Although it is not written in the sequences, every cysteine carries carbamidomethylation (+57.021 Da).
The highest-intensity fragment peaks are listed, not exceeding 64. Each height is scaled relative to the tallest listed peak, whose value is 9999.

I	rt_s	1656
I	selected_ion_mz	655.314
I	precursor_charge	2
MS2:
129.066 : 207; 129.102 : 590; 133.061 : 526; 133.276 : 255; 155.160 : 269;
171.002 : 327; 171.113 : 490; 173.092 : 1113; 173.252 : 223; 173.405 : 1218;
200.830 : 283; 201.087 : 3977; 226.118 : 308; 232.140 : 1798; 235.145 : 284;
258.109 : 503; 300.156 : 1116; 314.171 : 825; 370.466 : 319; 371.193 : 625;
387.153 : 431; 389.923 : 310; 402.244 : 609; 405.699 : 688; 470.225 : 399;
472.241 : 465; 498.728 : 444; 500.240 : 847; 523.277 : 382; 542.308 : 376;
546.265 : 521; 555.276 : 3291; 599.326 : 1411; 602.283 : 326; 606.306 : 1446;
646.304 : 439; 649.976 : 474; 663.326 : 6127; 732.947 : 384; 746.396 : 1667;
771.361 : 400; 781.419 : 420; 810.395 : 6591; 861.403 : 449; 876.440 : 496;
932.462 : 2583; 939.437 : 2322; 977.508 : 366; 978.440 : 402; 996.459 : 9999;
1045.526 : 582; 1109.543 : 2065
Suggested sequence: AEIGEFGGM(+15.99)AVGR
Chance of being right: 0.99
Calculated mass: 1308.6132 Da
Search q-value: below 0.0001
Observed mass: 1308.613 Da
Cleavage: one end was not made by the enzyme
Stretches of unproven order: A1-E2, G8-M9, A10-V11, G12-R13
Ion assignments:
- y2, 232.140
- y4, 402.244
- y6, 606.306
- y7, 663.326
- y8, 810.395
- y8++, 405.699
- y9, 939.437
- y9++, 470.225
- y10, 996.459
- y10++, 498.728
- y11, 1109.543
- y11++, 555.276
- b2, 201.087
- b3, 314.171
- b4, 371.193
- b5, 500.240
- y6-CH4SO, 542.308
- y7-CH4SO, 599.326
- y8-CH4SO, 746.396
- y10-CH4SO, 932.462
- y10-H2O, 978.440
- y11-CH4SO++, 523.277
- y11-H2O++, 546.265
- a2, 173.092
- a5, 472.241
- parent-H2O++, 646.304
- internal IG, 171.113
- internal EIG, 300.156

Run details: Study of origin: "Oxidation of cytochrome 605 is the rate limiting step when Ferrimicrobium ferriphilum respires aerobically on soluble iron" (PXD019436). The material is from Ferrimicrobium acidiphilum DSM 19497. Sample details: strain: DSM 19497; material: cells. Proteolysis: trypsin. Data were collected with HCD fragmentation on Orbitrap Fusion.